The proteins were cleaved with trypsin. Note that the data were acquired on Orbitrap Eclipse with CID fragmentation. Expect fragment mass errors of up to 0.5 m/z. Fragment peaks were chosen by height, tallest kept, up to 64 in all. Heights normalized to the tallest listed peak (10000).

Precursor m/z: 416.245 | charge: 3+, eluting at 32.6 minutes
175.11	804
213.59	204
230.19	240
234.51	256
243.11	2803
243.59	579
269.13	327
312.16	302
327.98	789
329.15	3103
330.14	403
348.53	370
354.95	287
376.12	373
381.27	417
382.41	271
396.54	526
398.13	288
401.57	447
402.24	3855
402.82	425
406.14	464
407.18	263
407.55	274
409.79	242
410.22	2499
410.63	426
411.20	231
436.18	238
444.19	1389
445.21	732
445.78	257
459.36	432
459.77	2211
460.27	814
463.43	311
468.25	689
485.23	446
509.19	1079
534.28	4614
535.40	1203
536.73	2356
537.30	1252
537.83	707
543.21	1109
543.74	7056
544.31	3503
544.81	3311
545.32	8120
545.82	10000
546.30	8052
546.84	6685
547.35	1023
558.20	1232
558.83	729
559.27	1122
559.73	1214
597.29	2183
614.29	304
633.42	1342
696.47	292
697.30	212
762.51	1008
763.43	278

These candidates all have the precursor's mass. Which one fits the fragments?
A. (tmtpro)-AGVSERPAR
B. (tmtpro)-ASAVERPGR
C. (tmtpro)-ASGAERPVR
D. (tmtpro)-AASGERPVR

Answer: B
b and y ion matches: 5 for A, 13 for B, 6 for C and 6 for D.

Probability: 0.99
Assignments: 175.11 -> y1 | 329.15 -> y3 | 485.23 -> y4 | 243.11 -> y4++ | 614.29 -> y5 | 436.18 -> y8++ | 376.12 -> b1 | 534.28 -> b3 | 633.42 -> b4 | 762.51 -> b5 | 459.77 -> b6++ | 536.73 -> b8++ | 597.29 -> y5-NH3 | 410.22 -> parent-H2O+++ | 535.40 -> b3 isotope | 763.43 -> b5 isotope